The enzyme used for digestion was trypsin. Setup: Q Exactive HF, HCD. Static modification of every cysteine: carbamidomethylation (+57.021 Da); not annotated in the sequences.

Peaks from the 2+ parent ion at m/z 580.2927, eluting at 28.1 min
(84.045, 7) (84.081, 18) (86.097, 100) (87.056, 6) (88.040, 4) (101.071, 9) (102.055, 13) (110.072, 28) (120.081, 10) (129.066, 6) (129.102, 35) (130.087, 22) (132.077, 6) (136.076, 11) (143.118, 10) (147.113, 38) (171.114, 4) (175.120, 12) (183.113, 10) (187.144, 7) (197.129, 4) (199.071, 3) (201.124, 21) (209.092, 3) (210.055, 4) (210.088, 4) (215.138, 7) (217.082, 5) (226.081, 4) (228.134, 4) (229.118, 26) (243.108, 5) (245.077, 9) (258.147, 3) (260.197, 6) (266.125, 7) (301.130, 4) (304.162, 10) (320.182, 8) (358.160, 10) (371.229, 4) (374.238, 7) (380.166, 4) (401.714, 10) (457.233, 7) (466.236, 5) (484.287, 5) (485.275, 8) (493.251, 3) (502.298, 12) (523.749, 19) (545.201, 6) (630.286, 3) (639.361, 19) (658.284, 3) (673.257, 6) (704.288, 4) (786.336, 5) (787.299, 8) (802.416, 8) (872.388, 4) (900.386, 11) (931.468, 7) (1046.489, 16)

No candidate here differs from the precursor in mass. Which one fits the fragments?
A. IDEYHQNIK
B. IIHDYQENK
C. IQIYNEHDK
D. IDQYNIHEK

A, which is IDEYHQNIK. b and y ion matches: 17 for A, 3 for B, 3 for C and 6 for D.

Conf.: almost certain, 99%
Matched peaks: [(86.10, "L/I immonium"), (147.11, "y1"), (129.10, "y1-18"), (110.07, "H immonium"), (229.12, "b2"), (130.09, "y1-17"), (201.12, "a2"), (639.36, "y5"), (523.75, "y8^2"), (84.08, "K-17 immonium"), (1046.49, "y8"), (102.06, "E immonium"), (502.30, "y4"), (136.08, "Y immonium"), (900.39, "b7"), (401.71, "y6^2"), (358.16, "b3"), (245.08, "internal-DE"), (101.07, "Q immonium"), (485.28, "y4-17"), (320.18, "y5^2"), (802.42, "y6"), (84.05, "E-18 immonium"), (457.23, "y7-18^2"), (266.13, "internal-HQ"), (931.47, "y7"), (374.24, "y3"), (87.06, "N immonium"), (260.20, "y2"), (545.20, "internal-DEYH"), (484.29, "y4-18"), (466.24, "y7^2"), (217.08, "internal-DE-28"), (786.34, "b6"), (243.11, "internal-QN"), (88.04, "D immonium"), (872.39, "a7"), (380.17, "internal-HQN"), (301.13, "internal-YH"), (228.13, "internal-NI"), (493.25, "internal-HQNI"), (658.28, "b5"), (630.29, "a5")]